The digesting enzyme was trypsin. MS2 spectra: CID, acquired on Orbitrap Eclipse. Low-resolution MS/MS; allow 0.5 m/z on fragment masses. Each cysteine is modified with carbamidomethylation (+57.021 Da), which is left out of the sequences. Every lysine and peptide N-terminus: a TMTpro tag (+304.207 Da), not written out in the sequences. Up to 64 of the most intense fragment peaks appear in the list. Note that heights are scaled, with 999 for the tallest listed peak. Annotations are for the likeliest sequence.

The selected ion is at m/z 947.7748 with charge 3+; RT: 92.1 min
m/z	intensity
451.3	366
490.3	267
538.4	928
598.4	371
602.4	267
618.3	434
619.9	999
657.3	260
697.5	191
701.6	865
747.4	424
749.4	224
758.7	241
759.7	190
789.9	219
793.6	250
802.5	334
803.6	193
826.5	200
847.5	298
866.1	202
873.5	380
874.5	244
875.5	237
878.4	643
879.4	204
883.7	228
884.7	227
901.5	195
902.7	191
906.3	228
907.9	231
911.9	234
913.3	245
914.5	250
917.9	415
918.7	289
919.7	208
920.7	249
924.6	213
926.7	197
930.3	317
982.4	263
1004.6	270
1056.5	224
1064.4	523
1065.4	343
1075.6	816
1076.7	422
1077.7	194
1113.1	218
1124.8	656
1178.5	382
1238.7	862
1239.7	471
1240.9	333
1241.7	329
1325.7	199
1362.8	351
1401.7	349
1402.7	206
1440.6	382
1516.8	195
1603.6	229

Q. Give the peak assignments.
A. y4 490.3, y5 618.3, y6 747.4, y7 878.4, y9 1064.4, y10 1178.5, y12 1440.6, y13 1603.6, y13²⁺ 802.5, b3 602.4, b4 701.6, b6 873.5, b7 1004.6, b8 1075.6, b9 1238.7, b10 1401.7, b11 1516.8, b14²⁺ 917.9, b15²⁺ 982.4, b19²⁺ 1240.9, b11²⁺ or b5 758.7, b6 isotope 874.5, y7 isotope 879.4, y9 isotope 1065.4, b8 isotope 1076.7, b9 isotope 1239.7, b10 isotope 1402.7

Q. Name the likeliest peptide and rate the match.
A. ALLVGDMAYYDFNGEMEQEADR - confident, 99%

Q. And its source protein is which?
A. Beta-adducin (ADD2, P35612), residues 250 to 271.